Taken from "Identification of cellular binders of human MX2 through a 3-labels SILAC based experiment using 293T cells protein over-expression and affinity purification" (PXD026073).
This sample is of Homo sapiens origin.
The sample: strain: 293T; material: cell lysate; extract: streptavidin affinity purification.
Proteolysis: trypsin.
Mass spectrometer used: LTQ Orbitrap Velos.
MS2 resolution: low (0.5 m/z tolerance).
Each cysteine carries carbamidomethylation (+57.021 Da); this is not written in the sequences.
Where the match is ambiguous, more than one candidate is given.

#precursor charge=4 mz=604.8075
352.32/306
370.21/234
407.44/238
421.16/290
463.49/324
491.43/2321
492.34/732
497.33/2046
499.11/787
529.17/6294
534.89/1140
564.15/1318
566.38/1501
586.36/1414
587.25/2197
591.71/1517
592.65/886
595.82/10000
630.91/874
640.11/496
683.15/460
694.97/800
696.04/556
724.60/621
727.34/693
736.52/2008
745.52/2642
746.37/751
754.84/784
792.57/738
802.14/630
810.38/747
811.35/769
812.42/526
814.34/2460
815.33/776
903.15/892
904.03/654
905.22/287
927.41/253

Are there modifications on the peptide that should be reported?
Yes, it carries a heavy SILAC label on K21.

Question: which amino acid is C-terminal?
Lysine, written K.

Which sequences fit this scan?
#1 HLSDHLSELVEQTLSDLEQSK(+8) [secure]

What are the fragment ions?
529.17 -> b14-H2O+++, 745.52 -> b13++, 814.34 -> y7, 497.33 -> b13+++, 736.52 -> b13-H2O++, 566.38 -> b10++, 564.15 -> b15+++, 903.15 -> b16++, 630.91 -> b11++, 694.97 -> b12++, 815.33 -> y7 isotope, 727.34 -> y6, 802.14 -> b14++, 927.41 -> y8, 370.21 -> y3

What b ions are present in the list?
b10, b11, b12, b13, b14, b15 and b16.

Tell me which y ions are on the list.
y3, y6, y7 and y8.

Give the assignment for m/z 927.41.
Peak m/z 927.41 -> y8: the last 8 residues (LSDLEQSK), charge 1+.